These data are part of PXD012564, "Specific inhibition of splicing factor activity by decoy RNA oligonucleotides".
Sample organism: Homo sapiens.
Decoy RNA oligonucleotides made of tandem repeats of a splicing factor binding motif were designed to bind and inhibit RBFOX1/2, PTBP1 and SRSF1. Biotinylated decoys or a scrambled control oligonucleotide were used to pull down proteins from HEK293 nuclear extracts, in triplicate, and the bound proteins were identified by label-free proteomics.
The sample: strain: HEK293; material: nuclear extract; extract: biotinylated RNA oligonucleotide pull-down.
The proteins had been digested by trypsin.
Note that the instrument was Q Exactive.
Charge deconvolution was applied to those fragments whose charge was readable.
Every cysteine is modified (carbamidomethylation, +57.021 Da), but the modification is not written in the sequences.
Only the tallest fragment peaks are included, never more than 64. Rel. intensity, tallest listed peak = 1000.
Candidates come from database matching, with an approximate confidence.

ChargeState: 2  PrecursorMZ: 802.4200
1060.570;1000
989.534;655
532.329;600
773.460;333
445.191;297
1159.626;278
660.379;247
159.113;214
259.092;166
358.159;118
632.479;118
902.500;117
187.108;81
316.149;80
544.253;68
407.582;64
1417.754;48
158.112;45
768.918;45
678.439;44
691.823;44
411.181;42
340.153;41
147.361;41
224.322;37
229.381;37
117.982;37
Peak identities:
- 532.33: y_4
- 660.38: y_5
- 773.46: y_6
- 902.50: y_7
- 989.53: y_8
- 1060.57: y_9
- 1159.63: y_10
- 187.11: b_2
- 316.15: b_3
- 445.19: b_4
- 544.25: b_5
- 159.11: a_2
- 259.09: EE internal
- 358.16: VEE internal
Best match: SVEEVASEIQPFLR (prob. 0.99)
Molecular formula: C71H114N18O24
Monoisotopic mass: 1602.8253 Da
Explained intensity: 87%
Bonds covered: 9 of 13
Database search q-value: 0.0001
Organism: Homo sapiens
Measured neutral mass: 1602.825 Da